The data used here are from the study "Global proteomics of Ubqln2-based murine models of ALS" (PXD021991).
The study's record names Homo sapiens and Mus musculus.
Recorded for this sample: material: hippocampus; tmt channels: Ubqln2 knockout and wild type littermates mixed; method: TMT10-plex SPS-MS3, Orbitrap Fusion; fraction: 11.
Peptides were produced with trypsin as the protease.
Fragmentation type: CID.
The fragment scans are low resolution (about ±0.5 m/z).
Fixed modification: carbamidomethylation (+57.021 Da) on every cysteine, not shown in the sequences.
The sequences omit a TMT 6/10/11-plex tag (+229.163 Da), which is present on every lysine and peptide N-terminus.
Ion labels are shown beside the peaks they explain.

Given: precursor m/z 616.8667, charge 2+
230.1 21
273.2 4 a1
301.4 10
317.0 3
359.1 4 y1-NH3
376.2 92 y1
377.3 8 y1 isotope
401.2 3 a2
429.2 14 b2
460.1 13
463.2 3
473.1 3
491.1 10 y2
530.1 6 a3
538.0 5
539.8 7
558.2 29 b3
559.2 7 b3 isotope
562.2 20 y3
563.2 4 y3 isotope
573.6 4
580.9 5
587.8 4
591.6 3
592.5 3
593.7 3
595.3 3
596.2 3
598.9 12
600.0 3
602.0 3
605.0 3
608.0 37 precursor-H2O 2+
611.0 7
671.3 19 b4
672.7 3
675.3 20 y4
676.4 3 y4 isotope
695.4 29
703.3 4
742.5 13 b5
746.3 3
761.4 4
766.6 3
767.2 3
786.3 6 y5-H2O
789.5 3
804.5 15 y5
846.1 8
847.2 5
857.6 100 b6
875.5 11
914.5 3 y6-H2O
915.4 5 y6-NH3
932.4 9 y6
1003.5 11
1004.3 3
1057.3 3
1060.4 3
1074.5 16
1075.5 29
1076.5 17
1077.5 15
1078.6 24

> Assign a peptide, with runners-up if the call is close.
AQEIADK (confidence 99%)

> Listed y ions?
y1, y2, y3, y4, y5 and y6.

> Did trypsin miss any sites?
No missed sites.

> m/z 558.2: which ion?
Assignment for m/z 558.2: b3, i.e. the first 3 residues (AQE), charge 1+.